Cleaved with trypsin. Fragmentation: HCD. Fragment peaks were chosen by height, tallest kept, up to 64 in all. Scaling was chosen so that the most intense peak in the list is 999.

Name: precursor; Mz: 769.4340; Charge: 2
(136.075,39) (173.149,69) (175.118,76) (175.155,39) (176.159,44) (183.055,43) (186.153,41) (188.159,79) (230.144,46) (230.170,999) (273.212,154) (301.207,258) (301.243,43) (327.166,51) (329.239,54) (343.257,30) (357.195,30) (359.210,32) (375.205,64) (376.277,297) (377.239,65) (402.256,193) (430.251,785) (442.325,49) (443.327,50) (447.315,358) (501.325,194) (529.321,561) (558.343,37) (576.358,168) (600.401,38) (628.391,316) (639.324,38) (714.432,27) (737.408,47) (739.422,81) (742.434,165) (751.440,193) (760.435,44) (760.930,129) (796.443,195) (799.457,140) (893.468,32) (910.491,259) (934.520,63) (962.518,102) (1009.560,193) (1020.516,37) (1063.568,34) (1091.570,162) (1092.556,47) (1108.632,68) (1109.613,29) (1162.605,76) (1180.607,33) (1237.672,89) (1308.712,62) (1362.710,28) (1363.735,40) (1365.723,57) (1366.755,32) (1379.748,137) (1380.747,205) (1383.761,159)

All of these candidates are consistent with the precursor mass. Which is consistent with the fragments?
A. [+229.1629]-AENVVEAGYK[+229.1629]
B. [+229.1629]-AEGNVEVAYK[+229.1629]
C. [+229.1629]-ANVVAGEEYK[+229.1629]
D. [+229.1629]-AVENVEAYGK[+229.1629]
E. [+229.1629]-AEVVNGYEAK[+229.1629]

E; [+229.1629]-AEVVNGYEAK[+229.1629]. Counting the matched b and y ions gives 8 for A, 6 for B, 4 for C, 8 for D and 18 for E.

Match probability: 99%
Labelled peaks: imm(Y) = 136.075 | tag ion = 230.170 | a1 = 273.212 | b1 = 301.207 | y1 = 376.277 | a2 = 402.256 | b2 = 430.251 | y2 = 447.315 | a3 = 501.325 | b3 = 529.321 | y3-18 = 558.343 | y3 = 576.358 | b4 = 628.391 | y4 = 739.422 | b5 = 742.434 | prec-18(2+) = 760.435 | prec-17(2+) = 760.930 | y5 = 796.443 | b6 = 799.457 | y6-17 = 893.468 | y6 = 910.491 | a7 = 934.520 | b7 = 962.518 | y7 = 1009.560 | a8 = 1063.568 | b8 = 1091.570 | y8 = 1108.632 | b9 = 1162.605 | y9 = 1237.672